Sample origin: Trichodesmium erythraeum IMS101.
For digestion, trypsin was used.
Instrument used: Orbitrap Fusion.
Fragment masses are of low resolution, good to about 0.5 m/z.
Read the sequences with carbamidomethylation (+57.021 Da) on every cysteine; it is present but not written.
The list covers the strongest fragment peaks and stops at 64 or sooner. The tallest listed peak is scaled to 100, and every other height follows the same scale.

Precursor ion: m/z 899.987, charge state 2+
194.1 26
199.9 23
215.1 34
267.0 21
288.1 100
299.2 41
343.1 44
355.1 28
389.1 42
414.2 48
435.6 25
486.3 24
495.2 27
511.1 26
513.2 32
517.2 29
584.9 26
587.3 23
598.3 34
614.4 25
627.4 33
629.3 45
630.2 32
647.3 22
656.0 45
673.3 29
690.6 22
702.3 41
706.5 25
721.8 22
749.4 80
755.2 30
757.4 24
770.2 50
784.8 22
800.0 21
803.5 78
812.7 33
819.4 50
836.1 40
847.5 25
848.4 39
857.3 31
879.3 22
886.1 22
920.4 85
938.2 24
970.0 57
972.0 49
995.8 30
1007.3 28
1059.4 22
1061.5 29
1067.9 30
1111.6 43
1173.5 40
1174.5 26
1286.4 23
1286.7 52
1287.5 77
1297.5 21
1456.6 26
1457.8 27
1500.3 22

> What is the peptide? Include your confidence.
TIQAVINSNTKPEDLR
Posterior probability: 99%
Lower-ranked matches: none

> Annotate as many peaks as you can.
y2 at 288.1, y11 at 1286.7, b4 at 414.2, y5 at 629.3, b3 at 343.1, y10 at 1173.5, a6 at 598.3, b2 at 215.1, b5 at 513.2, b5-H2O at 495.2, y13 M+1 at 1457.8, y10 M+1 at 1174.5, y13 at 1456.6, y6 at 757.4, y10²⁺ at 587.3, y9 at 1059.4

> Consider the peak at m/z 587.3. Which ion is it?
You are looking at y10²⁺ at m/z 587.3, which corresponds to the last 10 residues (NSNTKPEDLR), charge 2+.

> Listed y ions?
y2, y5, y6, y9, y10, y11 and y13.

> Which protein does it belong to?
Riboflavin biosynthesis protein RibBA (ribBA, Q10WC5), residues 117 to 132.

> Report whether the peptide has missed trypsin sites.
Missed cleavages: none.